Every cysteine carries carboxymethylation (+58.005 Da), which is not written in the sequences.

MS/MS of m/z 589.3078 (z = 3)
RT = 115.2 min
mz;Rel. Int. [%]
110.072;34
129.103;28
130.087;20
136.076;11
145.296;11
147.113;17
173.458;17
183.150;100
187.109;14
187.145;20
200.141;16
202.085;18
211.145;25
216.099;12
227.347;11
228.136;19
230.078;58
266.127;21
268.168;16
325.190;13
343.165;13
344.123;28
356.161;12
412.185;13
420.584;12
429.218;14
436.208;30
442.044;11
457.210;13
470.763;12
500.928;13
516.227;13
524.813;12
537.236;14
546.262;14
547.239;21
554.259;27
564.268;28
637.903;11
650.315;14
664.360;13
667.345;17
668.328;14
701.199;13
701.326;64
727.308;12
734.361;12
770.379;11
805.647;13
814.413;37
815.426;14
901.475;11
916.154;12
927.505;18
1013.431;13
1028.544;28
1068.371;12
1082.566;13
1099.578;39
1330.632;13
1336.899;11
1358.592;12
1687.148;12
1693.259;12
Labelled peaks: 147.113: y_1, 436.208: y_4, 564.268: y_5, 701.326: y_6, 814.413: y_7, 927.505: y_8, 1028.544: y_9, 1099.578: y_10, 211.145: b_2, 325.190: b_3, 554.259: b_5, 667.345: b_6, 129.103: y_1-H2O, 130.087: y_1-NH3, 546.262: y_5-H2O, 547.239: y_5-NH3, 1082.566: y_10-NH3, 537.236: b_5-NH3, 650.315: b_6-NH3, 183.150: a_2, 200.141: internal LN-CO, 202.085: internal ND-CO, 216.099: internal QS, 228.136: internal LN, 230.078: internal ND, 266.127: internal HQ, 343.165: internal LND, 344.123: internal NDN, 457.210: internal LNDN, 110.072: immonium H
Candidate peptides:
1. PLNDNIATLLHQSSDK [secure]
PTMs: none
Monoisotopic mass: 1764.9006 Da
Explained intensity: 65%
Backbone bonds with an ion: 11 of 15
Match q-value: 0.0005
Peptide ends: one end was not made by the enzyme
Residues the ladder does not order: P1-L2, D4-N5, S13-D15

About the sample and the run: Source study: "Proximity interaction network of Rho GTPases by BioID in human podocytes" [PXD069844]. The sample analysed here came from Homo sapiens. Sample conditions: material: immortalized podocytes, streptavidin pulldown; treatment: BioID bait Cdc42; genotype: nucleotide-free mutant. Peptides were generated by digestion with trypsin. Note that the instrument was Orbitrap Fusion.